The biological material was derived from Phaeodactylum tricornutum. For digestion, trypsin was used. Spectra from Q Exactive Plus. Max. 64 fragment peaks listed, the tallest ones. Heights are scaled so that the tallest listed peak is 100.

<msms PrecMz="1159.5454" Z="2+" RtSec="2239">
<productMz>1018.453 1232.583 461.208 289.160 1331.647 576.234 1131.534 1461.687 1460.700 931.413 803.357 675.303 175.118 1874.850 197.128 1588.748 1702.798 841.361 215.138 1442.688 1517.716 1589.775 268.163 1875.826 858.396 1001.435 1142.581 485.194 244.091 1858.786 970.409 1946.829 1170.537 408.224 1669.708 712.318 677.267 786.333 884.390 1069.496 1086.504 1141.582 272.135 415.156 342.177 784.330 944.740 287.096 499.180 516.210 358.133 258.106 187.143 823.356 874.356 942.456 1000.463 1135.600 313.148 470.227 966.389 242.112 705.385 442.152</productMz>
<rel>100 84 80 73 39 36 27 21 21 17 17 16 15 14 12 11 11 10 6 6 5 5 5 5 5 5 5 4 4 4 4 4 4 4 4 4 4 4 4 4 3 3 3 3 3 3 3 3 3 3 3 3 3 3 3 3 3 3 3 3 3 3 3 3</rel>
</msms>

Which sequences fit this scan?
1. LTASAD(cam)NQEVTISQQVDGDNR (very likely)

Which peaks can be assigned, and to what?
mz,ion
175.118,y1
187.143,a2
197.128,b2-18
215.138,b2
244.091,internal AD(cam)
258.106,internal QE
268.163,b3-18
272.135,y2-17
287.096,internal D(cam)N
289.160,y2
358.133,internal AD(cam)N
415.156,internal D(cam)NQ
461.208,y4
576.234,y5
675.303,y6
712.318,b7-18
786.333,y7-17
803.357,y7
841.361,b8-17
858.396,b8
931.413,y8
970.409,b9-17
1001.435,y9-17
1018.453,y9
1086.504,b10
1131.534,y10
1170.537,b11-17
1232.583,y11
1331.647,y12
1442.688,y13-18
1460.700,y13
1588.748,y14
1702.798,y15
1874.850,y16